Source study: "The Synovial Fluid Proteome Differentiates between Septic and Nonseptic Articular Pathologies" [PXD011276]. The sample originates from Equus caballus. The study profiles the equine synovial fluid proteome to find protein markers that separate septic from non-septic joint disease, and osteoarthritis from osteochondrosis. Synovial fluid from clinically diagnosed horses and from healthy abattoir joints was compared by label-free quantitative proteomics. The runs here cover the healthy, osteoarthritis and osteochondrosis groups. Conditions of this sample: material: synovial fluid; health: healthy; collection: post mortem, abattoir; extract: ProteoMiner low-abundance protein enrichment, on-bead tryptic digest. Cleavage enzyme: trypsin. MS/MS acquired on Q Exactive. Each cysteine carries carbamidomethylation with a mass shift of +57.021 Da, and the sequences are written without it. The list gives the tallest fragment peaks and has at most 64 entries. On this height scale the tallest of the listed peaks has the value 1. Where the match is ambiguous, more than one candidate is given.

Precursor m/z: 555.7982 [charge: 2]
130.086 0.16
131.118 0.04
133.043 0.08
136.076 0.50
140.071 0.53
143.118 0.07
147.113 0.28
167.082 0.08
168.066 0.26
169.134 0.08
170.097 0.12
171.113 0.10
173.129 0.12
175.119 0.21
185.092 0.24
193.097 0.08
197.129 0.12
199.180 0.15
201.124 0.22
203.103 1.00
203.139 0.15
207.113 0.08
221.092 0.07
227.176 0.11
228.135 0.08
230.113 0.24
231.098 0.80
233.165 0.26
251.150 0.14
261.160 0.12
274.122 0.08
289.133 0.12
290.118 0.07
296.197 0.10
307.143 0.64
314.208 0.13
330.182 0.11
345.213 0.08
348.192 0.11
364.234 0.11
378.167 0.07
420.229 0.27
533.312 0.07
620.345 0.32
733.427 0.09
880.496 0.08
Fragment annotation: y(1)-17 130.086, imm(C(cam)) 133.043, y(1) 147.113, internal IS-28 173.129, internal LL-28 199.180, internal IS 201.124, a(2) 203.103, internal LL 227.176, b(2) 231.098, internal FI-28 233.165, internal FI 261.160, internal LC 274.122, y(2)-18 289.133, y(2)-17 290.118, internal ISL-18 296.197, y(2) 307.143, internal ISL 314.208, internal FIS-18 330.182, internal FIS 348.192, b(3) 378.167, y(3) 420.229, y(4) 533.312, y(5) 620.345, y(6) 733.427, y(7) 880.496
Likeliest peptide: TEFISLLCK [secure, 99%]
Elemental formula: C50H83N11O15S
Calculated mass: 1109.5791 Da
Intensity explained: 62%
Bond coverage: 7 of 8
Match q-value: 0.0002